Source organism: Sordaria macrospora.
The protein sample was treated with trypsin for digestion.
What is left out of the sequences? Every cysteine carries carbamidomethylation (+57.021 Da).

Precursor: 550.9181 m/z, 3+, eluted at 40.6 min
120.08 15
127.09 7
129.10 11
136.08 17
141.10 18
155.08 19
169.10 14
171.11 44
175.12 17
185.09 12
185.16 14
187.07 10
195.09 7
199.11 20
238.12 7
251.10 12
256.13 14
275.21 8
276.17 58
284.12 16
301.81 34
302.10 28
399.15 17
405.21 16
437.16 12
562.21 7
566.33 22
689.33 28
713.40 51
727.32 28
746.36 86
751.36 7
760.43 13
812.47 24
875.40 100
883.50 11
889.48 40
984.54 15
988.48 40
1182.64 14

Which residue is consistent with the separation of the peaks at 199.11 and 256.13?
With a residue mass of 57.02, glycine (G) matches the gap of 57.02.

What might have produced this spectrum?
TPGEDYLEGHFETR [confident, 99%]

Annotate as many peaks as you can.
imm. F 120.08; PG-CO internal 127.09; imm. Y 136.08; PG internal 155.08; a2 171.11; y1 175.12; GE internal 187.07; GH internal 195.09; b2 199.11; b3-H2O 238.12; b3 256.13; y2 276.17; PGE internal 284.12; GED internal 302.10; PGED internal 399.15; y3 405.21; PGEDY internal 562.21; y5 689.33; y6 746.36; y7 875.40; y8 988.48

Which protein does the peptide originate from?
Methyltransferase domain-containing protein (SMACR_09004, A0A8S8ZZT5), residues 269 to 282.

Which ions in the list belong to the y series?
y1, y2, y3, y5, y6, y7 and y8.

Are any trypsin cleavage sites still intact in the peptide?
The peptide contains none.